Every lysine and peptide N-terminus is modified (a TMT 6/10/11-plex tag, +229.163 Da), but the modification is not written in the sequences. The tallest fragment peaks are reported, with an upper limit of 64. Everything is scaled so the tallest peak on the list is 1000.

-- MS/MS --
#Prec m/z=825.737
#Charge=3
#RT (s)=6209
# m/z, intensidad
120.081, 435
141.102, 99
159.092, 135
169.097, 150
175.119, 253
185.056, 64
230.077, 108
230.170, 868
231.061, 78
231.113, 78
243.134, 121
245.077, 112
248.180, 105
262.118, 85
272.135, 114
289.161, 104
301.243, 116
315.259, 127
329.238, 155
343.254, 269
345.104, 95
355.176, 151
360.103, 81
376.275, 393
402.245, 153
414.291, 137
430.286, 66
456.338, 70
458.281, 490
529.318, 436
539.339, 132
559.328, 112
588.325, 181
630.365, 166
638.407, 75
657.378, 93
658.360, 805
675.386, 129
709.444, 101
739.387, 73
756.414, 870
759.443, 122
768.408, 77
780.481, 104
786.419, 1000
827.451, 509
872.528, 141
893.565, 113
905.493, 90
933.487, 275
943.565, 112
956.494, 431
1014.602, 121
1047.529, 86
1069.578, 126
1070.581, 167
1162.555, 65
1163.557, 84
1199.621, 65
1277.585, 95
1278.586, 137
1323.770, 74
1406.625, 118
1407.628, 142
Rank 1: LDAEQFNDDELEAPAWLNR
Confidence: very strong, 99%
Other possibilities: nothing close
Modified residues: only the fixed ones | Elemental formula: C106[13C]4H164N27[15N]O37 | Theoretical neutral mass: 2474.1917 Da | Explained intensity: 79% | Backbone bonds with an ion: 17 of 18 | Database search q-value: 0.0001 | Protein: RE66124p (CG13657, Q8SZQ8) | Location: 5-23 | Observed mass: 2474.189 Da
Ion assignments:
| m/z | ion |
|---|---|
| 120.081 | Imm-F |
| 141.102 | internal AP-CO |
| 159.092 | Imm-W |
| 169.097 | internal AP |
| 175.119 | y(1) |
| 230.077 | internal ND |
| 230.170 | intact tag |
| 231.061 | internal DD |
| 243.134 | internal EL |
| 245.077 | internal DE |
| 262.118 | internal FN |
| 272.135 | y(2)-NH3 |
| 289.161 | y(2) |
| 315.259 | a(1) |
| 343.254 | b(1) |
| 345.104 | internal NDD |
| 355.176 | internal PAW |
| 360.103 | internal DDE |
| 402.245 | y(3) |
| 430.286 | a(2) |
| 458.281 | b(2) |
| 529.318 | b(3) |
| 588.325 | y(4) |
| 630.365 | a(4) |
| 658.360 | b(4) |
| 739.387 | y(6)-NH3 |
| 756.414 | y(6) |
| 768.408 | b(5)-H2O |
| 786.419 | b(5) |
| 827.451 | y(7) |
| 905.493 | a(6) |
| 933.487 | b(6) |
| 956.494 | y(8) |
| 1047.529 | b(7) |
| 1069.578 | y(9) |
| 1070.581 | y(9) M+1 |
| 1162.555 | b(8) |
| 1163.557 | b(8) M+1 |
| 1277.585 | b(9) |
| 1278.586 | b(9) M+1 |
| 1406.625 | b(10) |
| 1407.628 | b(10) M+1 |

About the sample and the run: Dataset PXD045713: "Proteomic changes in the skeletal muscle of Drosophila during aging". The material is from Drosophila melanogaster. The sample: run type: fraction series; strain: w1118; material: thorax (skeletal muscle), male; mixed conditions: age 1 week and 8 weeks; fraction: 6. The protein sample was treated with trypsin for digestion. Mass spectrometer: Orbitrap Fusion. Fragmentation method: HCD.